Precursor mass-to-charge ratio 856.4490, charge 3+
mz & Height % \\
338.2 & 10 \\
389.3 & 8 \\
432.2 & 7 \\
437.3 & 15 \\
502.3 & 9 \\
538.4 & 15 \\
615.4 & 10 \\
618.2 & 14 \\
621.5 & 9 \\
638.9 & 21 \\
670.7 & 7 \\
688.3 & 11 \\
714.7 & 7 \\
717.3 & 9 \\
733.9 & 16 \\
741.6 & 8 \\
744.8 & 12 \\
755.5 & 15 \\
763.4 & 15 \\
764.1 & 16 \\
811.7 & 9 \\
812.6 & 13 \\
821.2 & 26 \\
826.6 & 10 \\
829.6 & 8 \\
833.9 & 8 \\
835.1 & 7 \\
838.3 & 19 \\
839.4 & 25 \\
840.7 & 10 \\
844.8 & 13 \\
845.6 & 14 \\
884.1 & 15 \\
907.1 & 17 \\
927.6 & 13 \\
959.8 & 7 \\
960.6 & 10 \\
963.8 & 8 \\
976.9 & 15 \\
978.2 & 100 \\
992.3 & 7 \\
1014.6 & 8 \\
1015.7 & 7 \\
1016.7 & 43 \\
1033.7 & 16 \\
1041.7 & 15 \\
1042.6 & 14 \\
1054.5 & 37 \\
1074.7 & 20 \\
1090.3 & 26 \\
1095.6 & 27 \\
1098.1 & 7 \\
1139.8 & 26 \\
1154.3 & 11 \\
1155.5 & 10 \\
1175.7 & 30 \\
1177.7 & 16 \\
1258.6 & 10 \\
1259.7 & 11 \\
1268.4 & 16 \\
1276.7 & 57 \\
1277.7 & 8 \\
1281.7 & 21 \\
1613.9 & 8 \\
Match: LFPGQVIATDPGIENGEDVLIVDR (99%)
Molecular formula: C114H183N29O38
Theoretical neutral mass: 2566.3279 Da
Error: -1.1 ppm
Explained intensity: 24%
Backbone bonds with an ion: 11 of 23
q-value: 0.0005
Neutral mass: 2566.325 Da
Order not shown by the fragments: L1-F2, P3-V6, P11-I13, E14-E17, D18-V19, V22-R24
Annotated peaks:
y3 389.3
y4 502.3
y5 615.4
y7 829.6
y11 1258.6
y14++ 763.4
y15++ 821.2
y17++ 907.1
y18++ 963.8
y22++ 1154.3
b7 755.5
b8 826.6
b19++ 976.9
b20++ 1033.7
b21++ 1090.3
a10 1014.6
b9 or b18++ 927.6
b22++ or b11 1139.8

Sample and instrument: Proteolytic enzyme: trypsin. Data were collected with CID fragmentation on LTQ Orbitrap Velos. MS2 resolution: low (0.5 m/z tolerance).